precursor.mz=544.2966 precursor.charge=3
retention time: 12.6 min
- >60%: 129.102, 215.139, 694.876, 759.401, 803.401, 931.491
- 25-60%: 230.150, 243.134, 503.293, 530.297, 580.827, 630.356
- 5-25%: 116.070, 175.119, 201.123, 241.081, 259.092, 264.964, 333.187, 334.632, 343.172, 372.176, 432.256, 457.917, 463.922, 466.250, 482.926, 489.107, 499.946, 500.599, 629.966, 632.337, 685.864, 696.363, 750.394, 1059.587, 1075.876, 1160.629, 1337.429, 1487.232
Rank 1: IEEVTKKGNEAVASR (0.99)
Mods: none; Formula: C68H119N21O25; Calculated mass: 1629.8686 Da; Mass error: -0.4 ppm; Share of listed intensity explained: 83%; Cleavages seen: 12 of 14; Protein: Golgi membrane protein 1 (GOLM1, Q8NBJ4); Organism: Homo sapiens; Observed mass: 1629.868 Da; Stretches of unproven order: G8-N9, A13-S14
Explained peaks:
y_13²⁺ 694.876
y_8 803.401
a_2 215.139
y_9 931.491
y_14²⁺ 759.401
y_11²⁺ 580.827
b_2 243.134
int(TK) 230.150
y_5 503.293
y_10²⁺ 530.297
y_12²⁺ 630.356
y_13-H2O²⁺ 685.864
y_4 432.256
y_10 1059.587
y_1 175.119
y_14-H2O²⁺ 750.394
b_3 372.176
y_3 333.187
int(VT) 201.123
y_9²⁺ 466.250
y_11 1160.629
int(EE) 259.092
y_6 632.337
int(EE-H2O) 241.081

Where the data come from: The sample was prepared from Homo sapiens. Cleavage enzyme: trypsin. Fragmentation method: HCD.